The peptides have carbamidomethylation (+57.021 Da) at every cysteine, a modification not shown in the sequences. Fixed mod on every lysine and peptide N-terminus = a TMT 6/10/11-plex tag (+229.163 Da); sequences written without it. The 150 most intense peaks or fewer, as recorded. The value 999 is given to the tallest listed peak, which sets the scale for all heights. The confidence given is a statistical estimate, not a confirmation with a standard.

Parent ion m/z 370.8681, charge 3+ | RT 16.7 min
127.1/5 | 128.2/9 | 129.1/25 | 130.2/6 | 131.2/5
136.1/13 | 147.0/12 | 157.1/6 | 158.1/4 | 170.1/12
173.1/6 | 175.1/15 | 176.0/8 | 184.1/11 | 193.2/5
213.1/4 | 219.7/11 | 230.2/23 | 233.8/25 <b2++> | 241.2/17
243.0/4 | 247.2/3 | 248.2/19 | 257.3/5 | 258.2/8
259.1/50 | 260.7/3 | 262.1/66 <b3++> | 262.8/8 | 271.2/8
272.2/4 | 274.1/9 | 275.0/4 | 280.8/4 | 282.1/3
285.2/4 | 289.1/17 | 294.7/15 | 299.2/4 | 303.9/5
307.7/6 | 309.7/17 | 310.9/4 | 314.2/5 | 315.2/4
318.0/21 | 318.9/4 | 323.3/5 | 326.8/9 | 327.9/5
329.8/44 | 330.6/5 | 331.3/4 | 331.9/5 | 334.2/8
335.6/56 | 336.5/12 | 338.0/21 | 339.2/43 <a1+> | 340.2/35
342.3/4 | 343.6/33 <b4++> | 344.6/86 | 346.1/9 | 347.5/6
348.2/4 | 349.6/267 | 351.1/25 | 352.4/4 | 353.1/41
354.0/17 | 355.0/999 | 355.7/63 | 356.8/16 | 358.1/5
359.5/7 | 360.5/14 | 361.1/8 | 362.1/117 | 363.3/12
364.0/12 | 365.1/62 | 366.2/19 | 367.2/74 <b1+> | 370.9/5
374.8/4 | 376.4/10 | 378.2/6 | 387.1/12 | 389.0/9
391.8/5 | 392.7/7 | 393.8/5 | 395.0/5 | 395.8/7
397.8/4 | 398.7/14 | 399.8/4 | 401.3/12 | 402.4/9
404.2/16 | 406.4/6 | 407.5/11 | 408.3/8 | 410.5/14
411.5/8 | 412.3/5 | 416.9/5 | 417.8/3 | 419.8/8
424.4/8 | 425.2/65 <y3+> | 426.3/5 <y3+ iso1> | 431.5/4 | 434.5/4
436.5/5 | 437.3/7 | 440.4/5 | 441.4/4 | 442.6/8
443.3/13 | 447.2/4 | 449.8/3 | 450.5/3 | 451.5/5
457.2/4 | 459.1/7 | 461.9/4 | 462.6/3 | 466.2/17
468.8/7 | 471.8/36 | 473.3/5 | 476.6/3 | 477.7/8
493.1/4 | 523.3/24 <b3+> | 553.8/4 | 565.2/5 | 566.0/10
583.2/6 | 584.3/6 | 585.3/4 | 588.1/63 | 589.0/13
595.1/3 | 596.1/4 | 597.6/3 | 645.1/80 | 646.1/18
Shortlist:
- HVGYSYR: 99%
Modified residues: only the fixed ones | Chemical formula: C48[13C]4H76N13[15N]O13 | Calculated monoisotopic mass: 1109.5821 Da | Explained intensity: 10% | Bond coverage: 4 of 6 | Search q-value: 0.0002 | Protein match: Glutamate receptor 1 (Gria1, P23818) | Position in protein: 449-455 | Organism: Mus musculus | Precursor neutral mass: 1109.582 Da

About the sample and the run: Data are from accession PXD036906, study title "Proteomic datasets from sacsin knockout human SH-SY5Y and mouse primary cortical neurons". Origin (species): Mus musculus. The peptides come from proteins digested with trypsin. The fragmentation method was CID. The fragment scans are low resolution (about ±0.5 m/z).